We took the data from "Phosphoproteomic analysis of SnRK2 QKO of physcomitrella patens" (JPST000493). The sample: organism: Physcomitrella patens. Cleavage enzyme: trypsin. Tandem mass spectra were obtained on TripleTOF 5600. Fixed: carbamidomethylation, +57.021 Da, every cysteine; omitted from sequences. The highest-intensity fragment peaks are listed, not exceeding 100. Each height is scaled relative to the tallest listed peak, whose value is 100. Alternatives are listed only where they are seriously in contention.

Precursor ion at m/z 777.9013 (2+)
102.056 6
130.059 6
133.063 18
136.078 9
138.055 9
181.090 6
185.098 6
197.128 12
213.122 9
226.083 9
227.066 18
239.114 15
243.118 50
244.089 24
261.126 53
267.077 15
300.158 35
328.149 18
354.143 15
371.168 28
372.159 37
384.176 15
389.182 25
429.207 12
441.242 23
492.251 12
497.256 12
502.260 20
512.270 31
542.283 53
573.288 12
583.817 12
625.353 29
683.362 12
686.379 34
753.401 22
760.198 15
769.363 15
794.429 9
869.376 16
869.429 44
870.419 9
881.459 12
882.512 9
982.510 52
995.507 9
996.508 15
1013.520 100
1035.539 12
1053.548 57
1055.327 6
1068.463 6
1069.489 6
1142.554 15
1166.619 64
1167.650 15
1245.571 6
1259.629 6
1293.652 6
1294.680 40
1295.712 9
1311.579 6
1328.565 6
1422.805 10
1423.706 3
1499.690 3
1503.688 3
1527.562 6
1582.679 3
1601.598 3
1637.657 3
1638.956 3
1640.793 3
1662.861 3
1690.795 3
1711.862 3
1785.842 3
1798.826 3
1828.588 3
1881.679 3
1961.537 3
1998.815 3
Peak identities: 133.063 y1 +N | 389.182 y3 +QQ | 502.260 y4 +I | 573.288 y5 +A | 686.379 y6 +L | 1013.520 y9 +PTE | 1142.554 y10 +E | 300.158 b3 +IGE | 542.283 b5 +LE | 869.429 b8 +PTE | 982.510 b9 +L | 1053.548 b10 +A | 1166.619 b11 +I | 1294.680 b12 +Q | 244.089 y2-NH3 | 371.168 y3-H2O | 372.159 y3-NH3 | 995.507 y9-H2O | 996.508 y9-NH3 | 1423.706 y13-H2O | 1035.539 b10-H2O | 328.149 internal-EPT | 441.242 internal-AIQQ | 512.270 internal-PTELA | 625.353 internal-PTELAI | 102.056 imm(E)
Putative peptide: IGELEPTELAIQQN
Match probability: 0.99
Modified residues: none; Chemical formula: C67H111N17O25; Calculated mass: 1553.7937 Da; Error: -3.6 ppm; Intensity explained: 59%; Bond coverage: 9 of 13; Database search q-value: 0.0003; Termini: one end was not made by the enzyme; Residues whose order the peaks leave open: I1-E3, P6-E8